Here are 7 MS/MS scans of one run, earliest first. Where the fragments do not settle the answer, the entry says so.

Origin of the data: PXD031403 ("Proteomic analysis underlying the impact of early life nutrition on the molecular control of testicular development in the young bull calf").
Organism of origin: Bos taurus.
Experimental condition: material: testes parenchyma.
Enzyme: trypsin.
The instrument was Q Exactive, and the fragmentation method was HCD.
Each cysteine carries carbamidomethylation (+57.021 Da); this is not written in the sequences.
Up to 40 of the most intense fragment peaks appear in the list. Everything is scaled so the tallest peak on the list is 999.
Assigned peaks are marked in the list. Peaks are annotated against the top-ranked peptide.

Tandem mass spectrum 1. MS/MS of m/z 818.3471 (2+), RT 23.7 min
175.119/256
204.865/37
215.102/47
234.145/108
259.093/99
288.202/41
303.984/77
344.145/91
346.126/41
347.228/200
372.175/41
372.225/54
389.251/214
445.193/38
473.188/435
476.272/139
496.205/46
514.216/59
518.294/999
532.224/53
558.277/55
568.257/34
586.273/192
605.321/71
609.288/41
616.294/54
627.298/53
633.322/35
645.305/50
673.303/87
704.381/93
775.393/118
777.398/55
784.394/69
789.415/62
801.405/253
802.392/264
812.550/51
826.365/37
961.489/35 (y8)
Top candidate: GDEEEDGEEKLEEK - tentative

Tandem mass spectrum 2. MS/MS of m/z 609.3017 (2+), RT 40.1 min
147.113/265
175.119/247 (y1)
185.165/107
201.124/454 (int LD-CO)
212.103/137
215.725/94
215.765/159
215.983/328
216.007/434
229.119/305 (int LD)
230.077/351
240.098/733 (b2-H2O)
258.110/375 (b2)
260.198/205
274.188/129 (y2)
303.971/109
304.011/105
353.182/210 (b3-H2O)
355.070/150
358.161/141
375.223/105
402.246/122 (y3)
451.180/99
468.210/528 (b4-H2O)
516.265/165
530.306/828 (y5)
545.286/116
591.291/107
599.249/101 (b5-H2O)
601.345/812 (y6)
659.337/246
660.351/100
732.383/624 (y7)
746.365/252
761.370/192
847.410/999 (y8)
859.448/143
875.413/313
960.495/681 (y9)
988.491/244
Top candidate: EQLDMAGAQVR - confident
Modified residues: none | Mass error: +1.5 ppm
Likely interfering peptide: DNLNDDGVDLK (2+, m/z 609.29): y1 147.113, b2 230.077, y2 260.198, y3 375.223, y7 761.370, y8 875.413, y9 988.491

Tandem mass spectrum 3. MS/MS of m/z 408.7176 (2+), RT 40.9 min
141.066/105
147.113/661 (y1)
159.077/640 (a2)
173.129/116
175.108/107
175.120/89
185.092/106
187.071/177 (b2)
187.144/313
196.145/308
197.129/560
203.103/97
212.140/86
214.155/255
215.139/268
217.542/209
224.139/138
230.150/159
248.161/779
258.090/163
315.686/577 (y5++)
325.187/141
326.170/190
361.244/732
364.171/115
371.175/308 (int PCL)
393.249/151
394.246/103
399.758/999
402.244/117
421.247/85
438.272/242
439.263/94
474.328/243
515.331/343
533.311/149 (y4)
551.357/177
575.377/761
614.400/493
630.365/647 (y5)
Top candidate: DAPCLLK - fairly confident
Modified residues: only the fixed ones | Mass error: -0.6 ppm

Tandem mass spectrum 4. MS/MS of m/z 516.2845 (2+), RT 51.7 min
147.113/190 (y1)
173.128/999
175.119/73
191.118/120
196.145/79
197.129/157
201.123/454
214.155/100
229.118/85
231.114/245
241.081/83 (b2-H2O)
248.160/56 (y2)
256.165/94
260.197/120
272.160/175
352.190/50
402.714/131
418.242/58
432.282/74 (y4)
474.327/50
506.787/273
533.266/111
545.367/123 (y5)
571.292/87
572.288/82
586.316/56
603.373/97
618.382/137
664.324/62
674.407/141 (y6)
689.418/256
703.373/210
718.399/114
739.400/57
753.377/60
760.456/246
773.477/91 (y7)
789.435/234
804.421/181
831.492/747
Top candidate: EEVELALTK - fairly confident
Modified residues: none | Mass error: -0.2 ppm
Likely interfering peptide: QLADETLLK (2+, m/z 515.79): y2 260.197, y4 474.327, y5 603.373, y6 718.399, y7 789.435

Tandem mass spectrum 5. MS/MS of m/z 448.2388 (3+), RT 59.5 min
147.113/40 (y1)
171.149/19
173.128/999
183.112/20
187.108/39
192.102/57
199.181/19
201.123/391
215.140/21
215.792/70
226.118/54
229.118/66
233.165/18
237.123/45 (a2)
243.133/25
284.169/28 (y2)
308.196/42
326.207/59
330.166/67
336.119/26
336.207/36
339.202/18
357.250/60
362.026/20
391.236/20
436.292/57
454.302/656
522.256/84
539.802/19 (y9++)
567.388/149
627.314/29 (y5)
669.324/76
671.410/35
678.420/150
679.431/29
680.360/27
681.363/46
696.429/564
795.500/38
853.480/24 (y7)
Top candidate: YTPQLIDLDHK - fairly confident
Modified residues: none | Mass error: +1.3 ppm
Likely interfering peptide: TVELPPLK (2+, m/z 448.78): b2 201.123, b3 330.166, y3 357.250, y4 454.302, y5 567.388, y6 696.429, y7 795.500

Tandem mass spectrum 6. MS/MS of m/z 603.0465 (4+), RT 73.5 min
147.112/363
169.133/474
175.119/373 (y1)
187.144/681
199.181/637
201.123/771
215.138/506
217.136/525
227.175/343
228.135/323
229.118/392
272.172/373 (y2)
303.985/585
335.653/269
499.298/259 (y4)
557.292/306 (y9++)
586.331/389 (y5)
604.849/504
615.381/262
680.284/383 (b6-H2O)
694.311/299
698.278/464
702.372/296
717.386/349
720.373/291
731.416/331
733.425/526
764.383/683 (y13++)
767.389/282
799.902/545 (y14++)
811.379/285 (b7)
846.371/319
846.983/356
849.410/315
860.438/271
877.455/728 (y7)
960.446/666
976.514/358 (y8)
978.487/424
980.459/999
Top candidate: ACEHTVLADEVAHVYQSNLPR - fairly confident
Modified residues: only the fixed ones | Mass error: +1.1 ppm

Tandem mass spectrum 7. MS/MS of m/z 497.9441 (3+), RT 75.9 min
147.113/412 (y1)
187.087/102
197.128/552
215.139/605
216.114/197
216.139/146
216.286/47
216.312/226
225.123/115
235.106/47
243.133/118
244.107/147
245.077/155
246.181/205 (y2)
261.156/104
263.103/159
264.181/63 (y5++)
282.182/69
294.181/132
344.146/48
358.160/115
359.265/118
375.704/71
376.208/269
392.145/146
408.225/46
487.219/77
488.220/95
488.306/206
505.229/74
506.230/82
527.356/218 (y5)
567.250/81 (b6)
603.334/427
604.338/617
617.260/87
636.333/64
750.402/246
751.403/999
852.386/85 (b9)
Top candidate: GHSLGDLDGIPIAVK - fairly confident
Modified residues: none | Mass error: +0.8 ppm
Likely interfering peptide: ELFDELVK (2+, m/z 496.77): b2 243.133, y3 359.265, y4 488.306, b4 505.229, y5 603.334, y6 750.402